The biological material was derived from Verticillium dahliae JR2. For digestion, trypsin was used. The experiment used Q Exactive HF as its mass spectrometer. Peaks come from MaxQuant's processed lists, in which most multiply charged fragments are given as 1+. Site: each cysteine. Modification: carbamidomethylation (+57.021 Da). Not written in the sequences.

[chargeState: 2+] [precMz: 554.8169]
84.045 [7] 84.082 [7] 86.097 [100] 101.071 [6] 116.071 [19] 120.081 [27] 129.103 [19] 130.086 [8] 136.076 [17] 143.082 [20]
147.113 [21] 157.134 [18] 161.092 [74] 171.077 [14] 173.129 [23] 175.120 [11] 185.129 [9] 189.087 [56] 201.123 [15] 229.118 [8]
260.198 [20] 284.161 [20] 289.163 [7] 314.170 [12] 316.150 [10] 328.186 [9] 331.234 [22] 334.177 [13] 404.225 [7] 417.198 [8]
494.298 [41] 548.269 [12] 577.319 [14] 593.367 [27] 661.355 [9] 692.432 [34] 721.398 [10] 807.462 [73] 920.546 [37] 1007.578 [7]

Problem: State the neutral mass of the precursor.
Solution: The expression (m/z − 1.00728) × 2 evaluates to 1107.619 Da.

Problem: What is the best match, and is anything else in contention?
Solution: TSLDVVYALK
Assignment confidence: 99%

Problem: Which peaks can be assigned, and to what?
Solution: 147.113: y(1); 260.198: y(2); 331.234: y(3); 494.298: y(4); 593.367: y(5); 692.432: y(6); 807.462: y(7); 920.546: y(8); 1007.578: y(9); 189.087: b(2); 417.198: b(4); 129.103: y(1)-H2O; 130.086: y(1)-NH3; 171.077: b(2)-H2O; 284.161: b(3)-H2O; 161.092: a(2); 157.134: int AL-CO; 173.129: int SL-CO; 185.129: int AL; 201.123: int SL; 229.118: int LD; 314.170: int DVV; 316.150: int SLD; 328.186: int LDV; 334.177: int VYA; 84.082: imm K-NH3; 86.097: imm L/I; 136.076: imm Y

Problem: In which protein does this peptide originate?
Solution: Histone H4 (BJF96_g1698, A0A2J8CDB3), residues 83 to 92.

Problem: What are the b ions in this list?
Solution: b2 and b4.